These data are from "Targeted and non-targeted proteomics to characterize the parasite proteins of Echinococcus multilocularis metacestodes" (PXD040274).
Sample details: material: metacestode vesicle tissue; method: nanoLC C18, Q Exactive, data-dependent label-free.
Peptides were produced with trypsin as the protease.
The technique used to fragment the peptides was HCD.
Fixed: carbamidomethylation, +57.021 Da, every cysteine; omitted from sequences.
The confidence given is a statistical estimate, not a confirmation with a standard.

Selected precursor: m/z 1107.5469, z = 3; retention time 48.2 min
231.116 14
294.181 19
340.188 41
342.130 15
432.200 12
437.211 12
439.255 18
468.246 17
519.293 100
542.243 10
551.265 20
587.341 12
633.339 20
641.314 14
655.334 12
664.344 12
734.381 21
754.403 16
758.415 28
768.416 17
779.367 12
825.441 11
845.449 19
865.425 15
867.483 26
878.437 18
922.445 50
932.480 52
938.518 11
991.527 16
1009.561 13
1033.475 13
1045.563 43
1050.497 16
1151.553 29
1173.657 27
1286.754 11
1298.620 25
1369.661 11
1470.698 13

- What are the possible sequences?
  ILSDPELVAAMQDPELQTAFTQGMTNPGAFK [firm, 99%]

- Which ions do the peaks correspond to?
  294.181 [y2], 340.188 [int. PEL], 342.130 [int. DPE], 439.255 [int. PELV], 468.246 [int. PELQ], 519.293 [y5], 633.339 [y6], 655.334 [b6], 734.381 [y7], 768.416 [b7], 865.425 [y8], 867.483 [b8], 922.445 [y9], 938.518 [b9], 1009.561 [b10], 1033.475 [y10-NH3], 1050.497 [y10], 1151.553 [y11], 1298.620 [y12], 1369.661 [y13], 1470.698 [y14]

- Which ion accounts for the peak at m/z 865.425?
  m/z 865.425: y8, the last 8 residues (MTNPGAFK), charge 1+.

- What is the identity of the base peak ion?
  The signal at m/z 519.293 corresponds to y5, namely the last 5 residues (PGAFK), charge 1+.

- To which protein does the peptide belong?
  Mitochondrial import receptor subunit tom34 (EmuJ_000887500, A0A068Y8X6), residues 286 to 316.

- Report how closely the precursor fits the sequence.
  Against the calculated m/z of 1107.5441, the error is +2.5 ppm.